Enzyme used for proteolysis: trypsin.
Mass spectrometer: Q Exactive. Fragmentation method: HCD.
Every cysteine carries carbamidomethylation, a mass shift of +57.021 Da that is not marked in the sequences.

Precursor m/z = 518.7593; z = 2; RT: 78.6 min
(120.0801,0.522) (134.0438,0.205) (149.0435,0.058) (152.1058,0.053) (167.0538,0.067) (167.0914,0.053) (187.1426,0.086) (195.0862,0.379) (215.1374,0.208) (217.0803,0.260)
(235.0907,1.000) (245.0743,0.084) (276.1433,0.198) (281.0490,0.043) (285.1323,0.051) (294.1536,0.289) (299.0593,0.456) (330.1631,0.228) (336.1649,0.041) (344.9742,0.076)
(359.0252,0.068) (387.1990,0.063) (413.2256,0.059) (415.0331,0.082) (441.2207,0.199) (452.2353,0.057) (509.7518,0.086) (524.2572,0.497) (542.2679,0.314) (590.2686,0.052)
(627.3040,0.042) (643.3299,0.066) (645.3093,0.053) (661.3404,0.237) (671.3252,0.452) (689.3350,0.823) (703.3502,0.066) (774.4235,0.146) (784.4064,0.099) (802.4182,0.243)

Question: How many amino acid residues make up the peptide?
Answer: Peptide length = 9 residues.

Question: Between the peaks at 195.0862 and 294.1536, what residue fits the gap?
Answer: The separation is 99.0674, consistent with valine (V) at residue mass 99.0684.

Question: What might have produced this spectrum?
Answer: HGVFTFLTD
Chance of being right: 99%

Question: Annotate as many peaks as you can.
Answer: {"imm F": 120.0801, "y1": 134.0438, "a2": 167.0914, "int LT-CO": 187.1426, "b2": 195.0862, "int LT": 215.1374, "y2-H2O": 217.0803, "y2": 235.0907, "b3-H2O": 276.1433, "b3": 294.1536, "y3-H2O": 330.1631, "b6-H2O++": 336.1649, "a4": 413.2256, "b4": 441.2207, "b8++": 452.2353, "p-H2O++": 509.7518, "b5-H2O": 524.2572, "b5": 542.2679, "a6": 661.3404, "b6-H2O": 671.3252, "b6": 689.3350, "a7": 774.4235, "b7-H2O": 784.4064, "b7": 802.4182}

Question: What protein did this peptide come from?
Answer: Dolichyl-diphosphooligosaccharide--protein glycosyltransferase subunit WBP1 (WBP1, P33767), residues 350 to 358.

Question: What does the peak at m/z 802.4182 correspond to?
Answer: What appears at m/z 802.4182 is b7, namely the first 7 residues (HGVFTFL), charge 1+.

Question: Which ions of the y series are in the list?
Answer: y1 and y2.